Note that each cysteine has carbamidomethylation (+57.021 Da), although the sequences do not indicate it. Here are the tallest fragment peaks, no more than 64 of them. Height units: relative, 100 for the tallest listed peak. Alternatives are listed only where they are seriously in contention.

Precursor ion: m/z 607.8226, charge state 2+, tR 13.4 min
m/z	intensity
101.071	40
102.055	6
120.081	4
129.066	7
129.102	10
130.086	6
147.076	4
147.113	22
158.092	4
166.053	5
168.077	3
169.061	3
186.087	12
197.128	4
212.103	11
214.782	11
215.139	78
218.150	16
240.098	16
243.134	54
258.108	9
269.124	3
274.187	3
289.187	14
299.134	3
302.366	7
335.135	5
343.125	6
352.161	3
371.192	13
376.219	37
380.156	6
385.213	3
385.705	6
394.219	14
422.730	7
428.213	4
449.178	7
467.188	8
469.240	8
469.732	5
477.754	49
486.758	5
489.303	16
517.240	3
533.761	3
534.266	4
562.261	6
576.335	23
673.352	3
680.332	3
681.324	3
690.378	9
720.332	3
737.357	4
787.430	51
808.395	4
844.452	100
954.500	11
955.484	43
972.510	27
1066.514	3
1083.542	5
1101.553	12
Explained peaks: 147.113 -> y1 +K | 218.150 -> y2 +A | 289.187 -> y3 +A | 376.219 -> y4 +S | 489.303 -> y5 +L | 576.335 -> y6 +S | 690.378 -> y7 +N | 787.430 -> y8 +P | 394.219 -> y8++ | 844.452 -> y9 +G | 422.730 -> y9++ | 972.510 -> y10 +Q | 486.758 -> y10++ | 1101.553 -> y11 +E | 243.134 -> b2 +IE | 371.192 -> b3 +Q | 428.213 -> b4 +G | 129.102 -> y1-H2O | 130.086 -> y1-NH3 | 673.352 -> y7-NH3 | 385.213 -> y8-H2O++ | 385.705 -> y8-NH3++ | 954.500 -> y10-H2O | 955.484 -> y10-NH3 | 477.754 -> y10-H2O++ | 1083.542 -> y11-H2O | 215.139 -> a2 | 158.092 -> int QG-CO | 186.087 -> int QG | 212.103 -> int PN | 240.098 -> int EQ-H2O | 258.108 -> int EQ | 269.124 -> int GPN | 299.134 -> int PNS | 101.071 -> immonium Q | 102.055 -> immonium E
Match: IEQGPNSLSAAK (0.99)
Modifications: none
Formula: C51H87N15O19
Precursor error: +0.3 ppm
Intensity explained: 85%
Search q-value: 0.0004
From protein: Lipopolysaccharide transport periplasmic protein LptA (lptA, A0AAN5KP85)
Residues: 128-139
Protein's organism: Legionella pneumophila
Observed mass: 1213.631 Da

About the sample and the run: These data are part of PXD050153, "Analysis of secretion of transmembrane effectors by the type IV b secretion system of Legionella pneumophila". Species: Legionella pneumophila. Digestion: trypsin. Spectra were recorded on Q Exactive using HCD fragmentation.